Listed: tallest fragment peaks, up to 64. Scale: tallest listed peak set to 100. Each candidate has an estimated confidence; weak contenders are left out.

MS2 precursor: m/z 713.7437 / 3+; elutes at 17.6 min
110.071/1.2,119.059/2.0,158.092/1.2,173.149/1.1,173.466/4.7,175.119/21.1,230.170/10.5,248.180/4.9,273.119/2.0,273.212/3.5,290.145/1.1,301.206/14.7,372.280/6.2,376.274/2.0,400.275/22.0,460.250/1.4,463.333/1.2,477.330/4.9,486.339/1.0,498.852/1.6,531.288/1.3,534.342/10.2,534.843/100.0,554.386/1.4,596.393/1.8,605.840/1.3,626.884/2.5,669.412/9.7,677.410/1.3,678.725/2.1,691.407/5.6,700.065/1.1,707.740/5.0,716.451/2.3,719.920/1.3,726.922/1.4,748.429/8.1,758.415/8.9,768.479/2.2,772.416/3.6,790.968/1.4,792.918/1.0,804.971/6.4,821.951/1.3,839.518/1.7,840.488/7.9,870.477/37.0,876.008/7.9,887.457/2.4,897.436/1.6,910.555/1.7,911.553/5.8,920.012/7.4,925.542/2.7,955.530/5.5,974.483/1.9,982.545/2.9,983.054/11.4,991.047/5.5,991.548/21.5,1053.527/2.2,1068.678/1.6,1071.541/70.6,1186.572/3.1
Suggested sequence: [TMT6plex]-AVPVK[TMT6plex]DPSEGGLAAVDR
Confidence: confident, 99%
PTMs: a TMT 6/10/11-plex tag on the N-terminus and a TMT 6/10/11-plex tag on K5
Chemical formula: C88[13C]8H161N23[15N]2O29
Theoretical neutral mass: 2138.2101 Da
Precursor mass error: -0.4 ppm
Explained intensity: 82%
Bond coverage: 16 of 16
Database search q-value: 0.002
From protein: Tubulin alpha chain (CTHT_0073290, G0SHT4)
Residues: 363-379
Protein's organism: Chaetomium thermophilum
Observed mass: 2138.209 Da
Specificity: one end was not made by the enzyme
Order not shown by the fragments: none
Identified fragments:
y1-NH3	158.092
y1	175.119
whole tag	230.170
y2-NH3	273.119
a1	273.212
y2	290.145
b1	301.206
a2	372.280
b2	400.275
y4	460.250
b5++	477.330
y5	531.288
b6++	534.843
int(PVK[TMT6plex])	554.386
b4	596.393
b8++	626.884
int(PVK[TMT6plex]D)	669.412
b9++	691.407
precursor-H2O+++	707.740
b10++	719.920
b11++	748.429
y8	758.415
y13++	772.416
b12++	804.971
y14++	821.951
b13++	840.488
y15++	870.477
b14++	876.008
y9	887.457
y16++	920.012
b15++	925.542
y10	974.483
b16++	983.054
y11-H2O	1053.527
b6	1068.678
y11	1071.541
y12	1186.572

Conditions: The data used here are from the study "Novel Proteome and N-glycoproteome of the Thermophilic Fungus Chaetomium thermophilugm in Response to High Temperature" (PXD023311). Source species: Thermochaetoides thermophila. The sample: strain: CGMCC 3.17990; material: mycelium; medium: CCM medium; time: 3 days growth; temperature: 30, 50 and 55 °C mixed in one TMT set; fraction: 17. Protein digestion was performed with trypsin. The instrument in this experiment was Q Exactive Plus; ions were fragmented by HCD.